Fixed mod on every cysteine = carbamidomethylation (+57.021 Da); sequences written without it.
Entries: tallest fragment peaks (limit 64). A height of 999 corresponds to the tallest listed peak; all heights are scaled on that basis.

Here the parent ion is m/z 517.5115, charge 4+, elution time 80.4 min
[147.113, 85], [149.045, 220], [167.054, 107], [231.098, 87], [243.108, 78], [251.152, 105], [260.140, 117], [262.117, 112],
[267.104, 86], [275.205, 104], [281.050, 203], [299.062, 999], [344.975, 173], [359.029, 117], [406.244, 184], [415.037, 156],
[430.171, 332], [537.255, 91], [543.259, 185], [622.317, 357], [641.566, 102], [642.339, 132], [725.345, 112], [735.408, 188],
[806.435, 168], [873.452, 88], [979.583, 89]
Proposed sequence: YEHLVTEFNQALSEMKK
Confidence in the match: 0.95
Could also be: n/a
Chemical formula: C92H143N23O29S | Theoretical neutral mass: 2066.0143 Da | Backbone bonds with an ion: 8 of 16 | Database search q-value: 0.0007 | Protein: Amino acid ABC transporter, amino acid-binding protein/permease protein (SP_1241, A0A0H2UQ91) | Position in protein: 216-232
Ion assignments:
  147.113 y1
  275.205 y2
  406.244 y3
  430.171 b3
  543.259 b4
  622.317 y5
  725.345 b6-H2O
  735.408 y6
  806.435 y7

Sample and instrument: The sample was taken from Streptococcus pneumoniae TIGR4. Recorded for this sample: strain: TIGR4; material: purified 70S ribosome; genotype: wild type; extract: in-gel trypsin digest, three gel slices. Protein digestion was performed with trypsin. What were the spectra measured on? Q Exactive HF.